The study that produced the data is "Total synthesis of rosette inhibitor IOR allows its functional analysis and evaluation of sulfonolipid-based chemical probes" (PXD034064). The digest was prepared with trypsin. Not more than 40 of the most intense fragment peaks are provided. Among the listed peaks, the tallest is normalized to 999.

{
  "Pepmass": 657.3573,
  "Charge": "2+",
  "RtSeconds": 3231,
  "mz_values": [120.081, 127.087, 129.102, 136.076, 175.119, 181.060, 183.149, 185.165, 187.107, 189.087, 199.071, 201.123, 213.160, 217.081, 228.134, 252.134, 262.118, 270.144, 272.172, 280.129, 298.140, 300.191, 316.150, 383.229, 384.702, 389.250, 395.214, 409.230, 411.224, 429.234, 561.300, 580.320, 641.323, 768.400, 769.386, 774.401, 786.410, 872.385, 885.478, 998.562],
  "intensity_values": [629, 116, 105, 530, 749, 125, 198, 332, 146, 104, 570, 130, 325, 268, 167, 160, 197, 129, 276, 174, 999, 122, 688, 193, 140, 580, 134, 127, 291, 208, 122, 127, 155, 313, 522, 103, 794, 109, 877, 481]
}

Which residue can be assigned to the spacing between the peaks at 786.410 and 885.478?
Observed 99.068, residue mass 99.068, matched to valine (V).

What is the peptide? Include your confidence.
ESVLVQPGDTLR, probability 99%

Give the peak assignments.
y1 (175.119) | y3 (389.250) | y5 (561.300) | y7 (786.410) | y8 (885.478) | y9 (998.562) | b2 (217.081) | b3 (316.150) | b4 (429.234) | y6-NH3 (641.323) | y7-H2O (768.400) | y7-NH3 (769.386) | y7-H2O++ (384.702) | b2-H2O (199.071) | b3-H2O (298.140) | b4-H2O (411.224) | a2 (189.087) | internal VL-CO (185.165) | internal SV (187.107) | internal VL (213.160) | internal VQ (228.134) | internal SVL (300.191)

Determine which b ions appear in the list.
b2, b3 and b4.